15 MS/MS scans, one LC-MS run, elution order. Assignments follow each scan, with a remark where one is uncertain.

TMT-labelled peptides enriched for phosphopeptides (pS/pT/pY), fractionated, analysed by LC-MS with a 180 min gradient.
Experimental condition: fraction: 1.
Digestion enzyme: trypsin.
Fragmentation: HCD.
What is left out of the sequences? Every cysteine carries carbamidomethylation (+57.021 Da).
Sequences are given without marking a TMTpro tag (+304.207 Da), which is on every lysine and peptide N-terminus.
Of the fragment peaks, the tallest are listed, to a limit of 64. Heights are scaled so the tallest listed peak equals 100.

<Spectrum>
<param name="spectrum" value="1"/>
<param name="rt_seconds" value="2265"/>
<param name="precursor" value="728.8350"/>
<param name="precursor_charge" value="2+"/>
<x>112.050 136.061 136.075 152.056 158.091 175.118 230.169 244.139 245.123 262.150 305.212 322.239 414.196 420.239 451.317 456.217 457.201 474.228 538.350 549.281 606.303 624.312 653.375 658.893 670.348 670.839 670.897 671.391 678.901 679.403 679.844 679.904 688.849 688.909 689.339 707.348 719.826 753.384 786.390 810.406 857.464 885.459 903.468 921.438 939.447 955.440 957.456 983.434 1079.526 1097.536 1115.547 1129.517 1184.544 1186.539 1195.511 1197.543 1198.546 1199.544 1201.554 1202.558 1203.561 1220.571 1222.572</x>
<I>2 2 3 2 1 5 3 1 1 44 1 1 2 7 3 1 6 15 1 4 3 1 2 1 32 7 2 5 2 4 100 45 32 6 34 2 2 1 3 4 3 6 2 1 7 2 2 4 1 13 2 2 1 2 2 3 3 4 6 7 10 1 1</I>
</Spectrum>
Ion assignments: 158.091: y1-NH3, 175.118: y1, 244.139: y2-H2O, 245.123: y2-NH3, 262.150: y2, 305.212: cleaved tag, 420.239: b1, 456.217: y4-H2O, 457.201: y4-NH3, 474.228: y4, 549.281: b2, 606.303: b3, 670.348: y6, 679.844: prec-H3PO4²⁺, 689.339: b4-H3PO4, 719.826: prec-H2O²⁺, 753.384: y7-H3PO4, 786.390: b5-H3PO4, 810.406: y8-H3PO4, 885.459: b6-H3PO4, 939.447: y9-H3PO4, 955.440: a6, 983.434: b6, 1097.536: b8-H3PO4, 1195.511: b8
ID: DEGT(+79.97)PVPDSR [0.99]
Calculated mass: 1455.6567 Da

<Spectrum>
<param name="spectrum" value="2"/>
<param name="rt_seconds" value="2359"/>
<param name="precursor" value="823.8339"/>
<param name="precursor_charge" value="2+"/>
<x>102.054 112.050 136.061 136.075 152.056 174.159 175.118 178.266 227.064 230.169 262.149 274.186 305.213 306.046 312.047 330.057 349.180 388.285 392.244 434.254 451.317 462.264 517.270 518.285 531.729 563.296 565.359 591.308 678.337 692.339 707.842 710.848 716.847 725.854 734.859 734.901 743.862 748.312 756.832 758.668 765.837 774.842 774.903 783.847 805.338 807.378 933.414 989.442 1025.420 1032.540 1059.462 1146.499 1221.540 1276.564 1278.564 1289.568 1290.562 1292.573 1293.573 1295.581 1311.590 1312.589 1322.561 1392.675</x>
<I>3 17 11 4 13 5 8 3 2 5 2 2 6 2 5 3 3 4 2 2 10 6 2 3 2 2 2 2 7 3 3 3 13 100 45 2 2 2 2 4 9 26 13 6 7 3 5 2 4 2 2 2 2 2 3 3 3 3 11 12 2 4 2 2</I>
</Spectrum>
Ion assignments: 102.054: immonium E, 175.118: y1, 262.149: y2, 305.213: cleaved tag, 349.180: y3, 392.244: b1, 462.264: y4, 518.285: b3-H3PO4, 591.308: y5, 678.337: y6, 774.842: prec-H3PO4²⁺, 807.378: y7, 933.414: y9-H3PO4
ID: SGS(+79.97)GS(+79.97)ESELSSR [0.85]
Calculated mass: 1645.6558 Da

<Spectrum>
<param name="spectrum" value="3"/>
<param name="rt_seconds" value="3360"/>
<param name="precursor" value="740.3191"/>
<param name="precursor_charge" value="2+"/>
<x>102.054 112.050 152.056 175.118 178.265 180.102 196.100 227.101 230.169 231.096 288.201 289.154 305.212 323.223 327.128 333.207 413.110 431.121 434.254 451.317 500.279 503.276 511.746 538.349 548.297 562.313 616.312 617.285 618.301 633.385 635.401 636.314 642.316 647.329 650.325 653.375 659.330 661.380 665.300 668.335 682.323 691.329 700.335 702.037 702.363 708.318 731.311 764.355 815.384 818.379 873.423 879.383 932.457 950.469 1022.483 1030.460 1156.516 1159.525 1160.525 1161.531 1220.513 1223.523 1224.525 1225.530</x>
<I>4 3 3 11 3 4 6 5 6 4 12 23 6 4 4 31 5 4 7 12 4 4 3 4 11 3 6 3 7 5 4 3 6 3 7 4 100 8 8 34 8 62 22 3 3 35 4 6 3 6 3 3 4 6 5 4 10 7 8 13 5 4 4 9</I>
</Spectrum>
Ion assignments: 102.054: immonium E, 175.118: y1, 288.201: y2, 305.212: cleaved tag, 434.254: b1, 500.279: y4-CH4SO, 503.276: b2-H3PO4, 618.301: b3-H3PO4, 691.329: prec-H3PO4²⁺, 708.318: prec-CH4SO²⁺, 731.311: prec-H2O²⁺, 764.355: y6, 815.384: y7-CH4SO, 818.379: b5-H3PO4, 879.383: y7
ID: ES(+79.97)DAEM(+15.99)ELR [0.90]
Calculated mass: 1478.6285 Da

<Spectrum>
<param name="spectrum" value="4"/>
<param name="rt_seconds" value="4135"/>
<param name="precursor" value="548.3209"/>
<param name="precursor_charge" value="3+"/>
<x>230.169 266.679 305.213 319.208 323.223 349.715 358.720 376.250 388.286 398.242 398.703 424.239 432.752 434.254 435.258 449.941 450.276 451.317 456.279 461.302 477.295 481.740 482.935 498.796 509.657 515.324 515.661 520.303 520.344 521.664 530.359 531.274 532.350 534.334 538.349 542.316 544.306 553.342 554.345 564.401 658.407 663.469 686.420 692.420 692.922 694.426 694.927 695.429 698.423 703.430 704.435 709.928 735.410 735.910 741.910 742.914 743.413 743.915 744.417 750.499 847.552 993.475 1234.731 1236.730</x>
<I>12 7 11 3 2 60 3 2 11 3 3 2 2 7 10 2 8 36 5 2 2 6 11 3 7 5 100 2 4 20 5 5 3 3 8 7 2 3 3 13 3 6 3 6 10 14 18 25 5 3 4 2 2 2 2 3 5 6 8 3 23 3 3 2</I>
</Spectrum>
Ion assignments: 266.679: b2²⁺, 305.213: cleaved tag, 349.715: b4-H3PO4²⁺, 376.250: b1, 398.242: b5-H3PO4²⁺, 398.703: b4²⁺, 451.317: y1, 481.740: b6-H2O²⁺, 515.324: b2-NH3, 515.661: prec-H3PO4³⁺, 531.274: b7-H2O²⁺, 532.350: b2, 542.316: prec-H2O³⁺, 564.401: y2, 663.469: y3, 698.423: b4-H3PO4, 750.499: y4, 847.552: y5
ID: ARPS(+79.97)PSVIK [0.98]
Calculated mass: 1641.9464 Da

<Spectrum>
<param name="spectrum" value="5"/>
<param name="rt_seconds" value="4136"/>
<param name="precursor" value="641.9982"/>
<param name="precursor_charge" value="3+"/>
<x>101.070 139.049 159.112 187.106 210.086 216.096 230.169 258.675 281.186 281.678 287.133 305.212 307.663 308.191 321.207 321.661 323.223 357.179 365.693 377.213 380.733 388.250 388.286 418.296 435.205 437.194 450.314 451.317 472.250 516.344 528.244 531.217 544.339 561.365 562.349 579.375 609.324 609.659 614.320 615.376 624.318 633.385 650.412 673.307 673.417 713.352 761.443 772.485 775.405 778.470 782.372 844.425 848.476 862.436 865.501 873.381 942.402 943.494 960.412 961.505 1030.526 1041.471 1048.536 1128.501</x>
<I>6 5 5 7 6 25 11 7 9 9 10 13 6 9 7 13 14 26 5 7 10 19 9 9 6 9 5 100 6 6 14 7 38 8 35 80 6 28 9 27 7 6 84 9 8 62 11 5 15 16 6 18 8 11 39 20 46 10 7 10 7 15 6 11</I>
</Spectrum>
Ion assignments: 101.070: immonium Q, 159.112: internal-SV-CO, 187.106: internal-SV, 216.096: internal-SQ, 281.678: y2-NH3²⁺, 287.133: internal-SQA, 305.212: cleaved tag, 451.317: y1, 544.339: b3-H3PO4, 561.365: y2-H2O, 562.349: y2-NH3, 579.375: y2, 614.320: a3, 615.376: b4-H3PO4, 633.385: y3-NH3, 650.412: y3, 713.352: b4, 761.443: y4-NH3, 775.405: b5-H3PO4, 778.470: y4, 848.476: y5-NH3, 862.436: b6-H3PO4, 865.501: y5, 873.381: b5, 942.402: b6-H2O, 960.412: b6, 961.505: b7-H3PO4, 1041.471: b7-H2O, 1048.536: b8-H3PO4, 1128.501: b8-H2O
ID: T(+79.97)GVACSVSQAQK [0.99]
Calculated mass: 1922.9782 Da

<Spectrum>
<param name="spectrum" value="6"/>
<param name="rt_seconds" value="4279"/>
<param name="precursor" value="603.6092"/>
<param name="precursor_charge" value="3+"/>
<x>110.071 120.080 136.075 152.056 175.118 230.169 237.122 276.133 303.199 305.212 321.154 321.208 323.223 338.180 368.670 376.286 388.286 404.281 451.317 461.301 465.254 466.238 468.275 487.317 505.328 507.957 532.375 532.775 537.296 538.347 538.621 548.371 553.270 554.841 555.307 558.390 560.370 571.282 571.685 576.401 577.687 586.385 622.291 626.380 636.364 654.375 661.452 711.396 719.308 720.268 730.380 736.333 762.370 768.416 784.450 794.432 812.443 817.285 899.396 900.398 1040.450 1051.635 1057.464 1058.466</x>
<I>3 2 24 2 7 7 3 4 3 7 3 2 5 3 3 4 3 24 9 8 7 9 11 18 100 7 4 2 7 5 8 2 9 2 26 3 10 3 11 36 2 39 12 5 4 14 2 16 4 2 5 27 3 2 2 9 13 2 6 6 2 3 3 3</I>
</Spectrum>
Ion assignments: 136.075: immonium Y, 175.118: y1, 305.212: cleaved tag, 321.154: y2-NH3, 338.180: y2, 368.670: y7-H3PO4²⁺, 466.238: y4, 468.275: b1, 537.296: b2-H2O, 553.270: y5, 555.307: b2, 622.291: y6-H3PO4, 626.380: a3, 636.364: b3-H2O, 654.375: b3, 711.396: b4, 720.268: y6, 736.333: y7-H3PO4, 784.450: a5, 794.432: b5-H2O, 812.443: b5, 817.285: y7-NH3, 899.396: y8-H3PO4, 900.398: y8-H3PO4 M+1, 1057.464: y10-H3PO4, 1058.466: y10-H3PO4 M+1
ID: YSVGTYNS(+79.97)SGAYR [0.98]
Calculated mass: 1807.8103 Da

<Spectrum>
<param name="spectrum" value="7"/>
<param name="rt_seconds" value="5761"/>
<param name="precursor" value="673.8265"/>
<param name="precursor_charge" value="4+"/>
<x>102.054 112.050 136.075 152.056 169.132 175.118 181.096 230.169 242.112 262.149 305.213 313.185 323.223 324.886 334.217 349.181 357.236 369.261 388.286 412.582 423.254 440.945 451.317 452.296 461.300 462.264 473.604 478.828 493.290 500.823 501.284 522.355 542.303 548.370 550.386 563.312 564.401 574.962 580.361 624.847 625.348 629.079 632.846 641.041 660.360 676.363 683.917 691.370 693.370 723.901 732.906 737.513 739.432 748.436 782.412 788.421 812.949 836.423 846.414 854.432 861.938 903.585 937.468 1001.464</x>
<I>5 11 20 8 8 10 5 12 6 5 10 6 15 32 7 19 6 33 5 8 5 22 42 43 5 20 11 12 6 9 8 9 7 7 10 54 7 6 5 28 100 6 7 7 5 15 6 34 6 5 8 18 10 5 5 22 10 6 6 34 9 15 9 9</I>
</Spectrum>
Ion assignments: 102.054: immonium E, 136.075: immonium Y, 175.118: y1, 262.149: y2, 305.213: cleaved tag, 349.181: y3, 369.261: b1²⁺, 452.296: b3-H3PO4²⁺, 462.264: y4, 500.823: b4-H3PO4²⁺, 501.284: b3²⁺, 563.312: y5, 632.846: b6-H3PO4²⁺, 676.363: b7-H3PO4²⁺, 691.370: y6, 732.906: b8-H3PO4²⁺, 737.513: b1, 836.423: y7-H2O, 846.414: b9²⁺, 854.432: y7, 903.585: b3-H3PO4, 937.468: y8-CH4SO, 1001.464: y8
ID: KPS(+79.97)PPS(+79.97)SLEM(+15.99)YQTLSSR [0.80]; else KPS(+79.97)PPSS(+79.97)LEM(+15.99)YQTLSSR [0.15]
The doubt is over which residue is modified.

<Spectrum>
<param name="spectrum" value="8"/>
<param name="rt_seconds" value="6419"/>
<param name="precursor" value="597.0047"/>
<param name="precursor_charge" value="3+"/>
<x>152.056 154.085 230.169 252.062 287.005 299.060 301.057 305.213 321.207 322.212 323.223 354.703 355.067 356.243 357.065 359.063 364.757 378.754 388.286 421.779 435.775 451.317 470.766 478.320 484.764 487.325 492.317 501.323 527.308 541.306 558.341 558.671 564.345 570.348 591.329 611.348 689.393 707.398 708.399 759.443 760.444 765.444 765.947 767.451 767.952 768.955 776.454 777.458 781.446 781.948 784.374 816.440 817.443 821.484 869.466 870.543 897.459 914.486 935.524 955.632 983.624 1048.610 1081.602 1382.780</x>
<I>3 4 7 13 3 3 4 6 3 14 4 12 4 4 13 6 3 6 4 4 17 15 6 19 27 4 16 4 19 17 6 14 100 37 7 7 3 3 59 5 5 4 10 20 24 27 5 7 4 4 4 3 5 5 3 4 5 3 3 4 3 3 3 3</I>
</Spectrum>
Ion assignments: no ion series assigned
ID: unidentified

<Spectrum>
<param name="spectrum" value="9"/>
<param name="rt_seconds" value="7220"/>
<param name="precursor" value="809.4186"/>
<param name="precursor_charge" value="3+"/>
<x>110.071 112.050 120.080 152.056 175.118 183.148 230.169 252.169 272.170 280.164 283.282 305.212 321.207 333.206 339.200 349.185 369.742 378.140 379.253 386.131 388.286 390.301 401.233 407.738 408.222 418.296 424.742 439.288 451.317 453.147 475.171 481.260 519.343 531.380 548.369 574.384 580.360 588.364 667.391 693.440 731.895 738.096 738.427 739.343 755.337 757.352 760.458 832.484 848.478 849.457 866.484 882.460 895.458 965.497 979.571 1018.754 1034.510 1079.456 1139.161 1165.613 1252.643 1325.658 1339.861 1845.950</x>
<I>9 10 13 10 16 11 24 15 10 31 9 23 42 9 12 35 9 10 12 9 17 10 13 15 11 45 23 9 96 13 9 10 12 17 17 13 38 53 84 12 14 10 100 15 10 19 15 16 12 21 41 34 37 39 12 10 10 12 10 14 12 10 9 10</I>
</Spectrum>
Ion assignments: 305.212: cleaved tag, 339.200: internal-PIQ, 378.140: internal-PVT(+79.97), 390.301: a1, 418.296: b1, 424.742: y5-H2O²⁺, 451.317: y1, 519.343: b2, 580.360: y2, 588.364: b3-H3PO4, 667.391: y3, 738.427: y4, 848.478: y5-H2O, 849.457: y5-NH3, 866.484: y5, 882.460: b5, 965.497: b6-H3PO4, 979.571: y6, 1165.613: b8-H3PO4, 1252.643: b9-H3PO4
ID: LTS(+79.97)PVT(+79.97)SISPIQASEK [0.55]; else LTS(+79.97)PVTS(+79.97)ISPIQASEK [0.20]; else LTS(+79.97)PVTSIS(+79.97)PIQASEK [0.20]
The doubt is over which residue is modified.

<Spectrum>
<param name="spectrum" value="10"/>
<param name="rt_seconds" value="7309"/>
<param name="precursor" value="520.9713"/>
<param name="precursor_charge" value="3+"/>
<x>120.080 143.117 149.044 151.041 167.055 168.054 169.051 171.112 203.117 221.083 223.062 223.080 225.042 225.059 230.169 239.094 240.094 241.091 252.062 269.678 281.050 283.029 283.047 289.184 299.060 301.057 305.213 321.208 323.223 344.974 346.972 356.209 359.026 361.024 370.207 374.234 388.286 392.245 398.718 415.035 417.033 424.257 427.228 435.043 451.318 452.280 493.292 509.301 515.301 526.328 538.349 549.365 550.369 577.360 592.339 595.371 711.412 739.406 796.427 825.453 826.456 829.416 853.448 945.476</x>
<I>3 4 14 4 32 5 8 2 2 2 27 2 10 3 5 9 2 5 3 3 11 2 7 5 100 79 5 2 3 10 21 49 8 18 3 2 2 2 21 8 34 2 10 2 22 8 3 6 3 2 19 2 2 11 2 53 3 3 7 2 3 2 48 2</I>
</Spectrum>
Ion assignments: 120.080: immonium F, 269.678: y2²⁺, 289.184: y3-H2O²⁺, 305.213: cleaved tag, 374.234: y5-H2O²⁺, 451.318: y1, 452.280: b1, 509.301: b2, 538.349: y2, 577.360: y3-H2O, 592.339: b3, 595.371: y3, 711.412: a4, 739.406: b4, 796.427: b5, 825.453: a6, 853.448: b6
ID: FGT(-18.01)FGGLGSK [0.90]
Calculated mass: 1559.8957 Da

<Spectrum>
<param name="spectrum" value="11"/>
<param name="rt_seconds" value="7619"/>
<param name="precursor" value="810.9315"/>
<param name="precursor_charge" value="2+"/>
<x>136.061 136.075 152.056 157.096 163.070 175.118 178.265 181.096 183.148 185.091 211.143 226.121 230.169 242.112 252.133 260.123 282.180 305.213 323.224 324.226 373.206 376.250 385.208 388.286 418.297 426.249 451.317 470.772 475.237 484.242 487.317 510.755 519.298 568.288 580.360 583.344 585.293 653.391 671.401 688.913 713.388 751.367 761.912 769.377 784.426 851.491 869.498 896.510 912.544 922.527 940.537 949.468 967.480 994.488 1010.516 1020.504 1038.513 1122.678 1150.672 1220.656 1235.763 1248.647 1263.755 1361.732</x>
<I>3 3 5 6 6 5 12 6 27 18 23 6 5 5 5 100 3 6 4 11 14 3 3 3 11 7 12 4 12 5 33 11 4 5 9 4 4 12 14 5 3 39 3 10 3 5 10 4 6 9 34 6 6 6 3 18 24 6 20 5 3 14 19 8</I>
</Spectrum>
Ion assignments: 157.096: internal-PS-CO, 163.070: y2, 183.148: internal-PI-CO, 185.091: internal-PS, 211.143: internal-PI, 242.112: y3-H2O, 260.123: y3, 282.180: internal-API, 305.213: cleaved tag, 324.226: internal-PIL, 373.206: y4, 418.297: b1, 487.317: b2-H3PO4, 583.344: y6, 585.293: b2, 671.401: b4-H3PO4, 751.367: b4-H2O, 769.377: b4, 869.498: b6-H3PO4, 940.537: b7-H3PO4, 949.468: b6-H2O, 967.480: b6, 1010.516: a7, 1020.504: b7-H2O, 1038.513: b7, 1150.672: b9-H3PO4, 1220.656: a9, 1248.647: b9, 1263.755: b10-H3PO4, 1361.732: b10
ID: LS(+79.97)PSPTAPILPSG [0.99]
Calculated mass: 1619.8496 Da

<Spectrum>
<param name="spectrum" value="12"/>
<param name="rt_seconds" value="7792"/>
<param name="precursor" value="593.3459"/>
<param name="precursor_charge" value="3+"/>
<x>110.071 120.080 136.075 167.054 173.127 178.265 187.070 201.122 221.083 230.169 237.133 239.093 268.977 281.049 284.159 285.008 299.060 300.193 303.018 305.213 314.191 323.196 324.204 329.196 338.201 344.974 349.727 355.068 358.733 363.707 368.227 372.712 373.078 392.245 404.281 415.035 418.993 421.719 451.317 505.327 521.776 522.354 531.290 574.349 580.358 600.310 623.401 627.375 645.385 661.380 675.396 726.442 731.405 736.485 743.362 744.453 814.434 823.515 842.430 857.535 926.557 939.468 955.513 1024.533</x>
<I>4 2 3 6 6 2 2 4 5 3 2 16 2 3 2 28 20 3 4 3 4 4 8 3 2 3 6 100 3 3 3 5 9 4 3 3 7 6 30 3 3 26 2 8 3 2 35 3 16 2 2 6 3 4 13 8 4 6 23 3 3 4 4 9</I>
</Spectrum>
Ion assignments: 305.213: cleaved tag, 404.281: b1, 451.317: y1, 505.327: y2-NH3, 522.354: y2, 574.349: b3-H3PO4, 623.401: y3, 645.385: b4-H3PO4, 736.485: y4, 743.362: b4, 744.453: b5-H3PO4, 814.434: a5, 823.515: y5, 842.430: b5, 857.535: b6-H3PO4, 955.513: b6, 1024.533: b7-H2O
ID: VS(+79.97)TAVLSITAK [0.70]; else VST(+79.97)AVLSITAK [0.30]
The doubt is over which residue is modified.

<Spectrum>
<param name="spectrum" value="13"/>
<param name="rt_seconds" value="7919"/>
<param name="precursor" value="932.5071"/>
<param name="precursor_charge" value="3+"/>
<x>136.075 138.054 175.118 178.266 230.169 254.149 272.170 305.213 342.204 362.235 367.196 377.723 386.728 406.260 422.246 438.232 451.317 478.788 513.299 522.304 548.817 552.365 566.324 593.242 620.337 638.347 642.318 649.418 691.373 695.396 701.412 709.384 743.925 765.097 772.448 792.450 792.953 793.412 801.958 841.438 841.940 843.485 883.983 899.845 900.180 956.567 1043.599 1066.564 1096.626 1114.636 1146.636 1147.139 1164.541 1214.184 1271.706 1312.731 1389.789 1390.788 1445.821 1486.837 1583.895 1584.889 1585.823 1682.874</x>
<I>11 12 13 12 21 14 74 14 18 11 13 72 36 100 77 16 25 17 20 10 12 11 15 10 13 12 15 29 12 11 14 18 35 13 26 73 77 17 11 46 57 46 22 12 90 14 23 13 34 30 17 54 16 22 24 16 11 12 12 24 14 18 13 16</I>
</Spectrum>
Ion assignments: 175.118: y1, 272.170: y2, 305.213: cleaved tag, 367.196: internal-PPTA, 406.260: b1, 438.232: internal-PPTAA, 593.242: y5, 695.396: y14-H3PO4²⁺, 701.412: b4, 743.925: y15-H3PO4²⁺, 772.448: b5, 792.450: y16-H3PO4²⁺, 792.953: y16-H3PO4²⁺ M+1, 841.438: y16²⁺, 841.940: y16²⁺ M+1, 843.485: b6, 899.845: prec-H3PO4³⁺, 956.567: b7, 1043.599: b8, 1066.564: y11-H3PO4, 1096.626: b9-H2O, 1114.636: b9, 1146.636: y24-H3PO4²⁺, 1164.541: y11, 1389.789: y14-H3PO4, 1390.788: y14-H3PO4 M+1, 1486.837: y15-H3PO4, 1583.895: y16-H3PO4, 1584.889: y16-H3PO4 M+1
ID: TPPTAALSAPPPLISTLGGRPGS(+79.97)PR [0.95]
Calculated mass: 2794.5067 Da

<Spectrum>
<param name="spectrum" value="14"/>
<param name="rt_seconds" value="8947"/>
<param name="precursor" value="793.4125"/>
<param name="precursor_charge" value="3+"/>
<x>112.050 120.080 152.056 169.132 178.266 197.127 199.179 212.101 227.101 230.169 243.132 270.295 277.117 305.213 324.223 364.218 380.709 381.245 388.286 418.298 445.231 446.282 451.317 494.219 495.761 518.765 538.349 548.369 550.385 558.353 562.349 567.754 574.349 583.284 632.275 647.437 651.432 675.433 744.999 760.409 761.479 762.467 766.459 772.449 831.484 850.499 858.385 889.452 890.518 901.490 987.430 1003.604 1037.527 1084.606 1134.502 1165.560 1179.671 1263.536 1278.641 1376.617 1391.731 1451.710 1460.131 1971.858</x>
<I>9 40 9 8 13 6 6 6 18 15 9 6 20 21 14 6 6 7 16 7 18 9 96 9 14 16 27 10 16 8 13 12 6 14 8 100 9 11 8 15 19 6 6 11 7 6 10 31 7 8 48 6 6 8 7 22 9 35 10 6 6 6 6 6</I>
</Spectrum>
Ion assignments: 120.080: immonium F, 169.132: internal-PV-CO, 197.127: internal-PV, 212.101: internal-NP, 243.132: internal-EI, 277.117: internal-EF, 305.213: cleaved tag, 324.223: y3²⁺, 381.245: y4²⁺, 451.317: y1, 550.385: y2, 558.353: y7²⁺, 574.349: b3-H3PO4, 647.437: y3, 760.409: b5-H3PO4, 761.479: y4, 858.385: b5, 889.452: b6-H3PO4, 987.430: b6, 1134.502: b7, 1165.560: b8-H3PO4, 1263.536: b8, 1278.641: b9-H3PO4, 1376.617: b9, 1391.731: b10-H3PO4
ID: S(+79.97)LSADEFEILQNPVK [0.50]; else SLS(+79.97)ADEFEILQNPVK [0.40]
The doubt is over which residue is modified.

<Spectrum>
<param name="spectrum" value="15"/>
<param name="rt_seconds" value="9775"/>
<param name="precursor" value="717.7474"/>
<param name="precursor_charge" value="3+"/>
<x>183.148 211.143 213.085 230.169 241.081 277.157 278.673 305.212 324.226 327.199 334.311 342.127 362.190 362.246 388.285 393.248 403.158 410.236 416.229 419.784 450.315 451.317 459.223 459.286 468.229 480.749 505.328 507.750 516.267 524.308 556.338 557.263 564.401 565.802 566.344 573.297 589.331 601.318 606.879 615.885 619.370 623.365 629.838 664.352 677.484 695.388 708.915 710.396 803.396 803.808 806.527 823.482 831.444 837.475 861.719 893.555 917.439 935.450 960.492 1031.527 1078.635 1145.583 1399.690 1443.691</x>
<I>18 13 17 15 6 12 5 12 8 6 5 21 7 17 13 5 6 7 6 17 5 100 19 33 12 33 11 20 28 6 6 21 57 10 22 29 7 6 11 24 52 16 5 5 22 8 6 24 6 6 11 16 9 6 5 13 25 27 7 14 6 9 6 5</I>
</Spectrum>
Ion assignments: 305.212: cleaved tag, 324.226: internal-PLL, 451.317: y1, 459.286: b2-H3PO4, 556.338: b3-H3PO4, 557.263: b2, 564.401: y2, 589.331: internal-PPPSPL, 677.484: y3, 806.527: y4, 837.475: b6-H3PO4, 893.555: y5, 917.439: b6-H2O, 935.450: b6, 1145.583: b8
ID: AT(+79.97)PPPSPLLSELLK [0.95]
Calculated mass: 2150.2249 Da